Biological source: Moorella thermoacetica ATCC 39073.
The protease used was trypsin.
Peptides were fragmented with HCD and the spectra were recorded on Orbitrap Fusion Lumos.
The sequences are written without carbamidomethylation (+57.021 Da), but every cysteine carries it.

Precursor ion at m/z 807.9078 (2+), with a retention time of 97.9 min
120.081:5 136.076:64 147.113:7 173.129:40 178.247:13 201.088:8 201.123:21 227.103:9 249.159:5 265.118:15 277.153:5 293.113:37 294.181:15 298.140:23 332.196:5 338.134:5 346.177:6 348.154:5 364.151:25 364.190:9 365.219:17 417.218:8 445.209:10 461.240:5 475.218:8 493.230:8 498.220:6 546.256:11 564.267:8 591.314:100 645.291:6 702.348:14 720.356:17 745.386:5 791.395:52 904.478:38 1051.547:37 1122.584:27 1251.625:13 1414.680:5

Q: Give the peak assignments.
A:
120.081 → Imm-F
136.076 → Imm-Y
147.113 → y1
173.129 → a2
201.088 → internal EA
201.123 → b2
227.103 → internal EP
265.118 → internal YE-CO
277.153 → y2-NH3
293.113 → internal YE
294.181 → y2
298.140 → internal AEP
332.196 → internal AFI
346.177 → b3-H2O
348.154 → internal EAF
364.151 → internal YEA
364.190 → b3
365.219 → y3
445.209 → internal PEAF
461.240 → internal EAFI
475.218 → b4-H2O
493.230 → b4
546.256 → b5-H2O
564.267 → b5
591.314 → y5
702.348 → y6-H2O
720.356 → y6
791.395 → y7
904.478 → y8
1051.547 → y9
1122.584 → y10
1251.625 → y11
1414.680 → y12

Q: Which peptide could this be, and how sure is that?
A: {"SLYEAFIAEPEAFK": "99%"}

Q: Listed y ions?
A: y1, y2, y3, y5, y6, y7, y8, y9, y10, y11 and y12.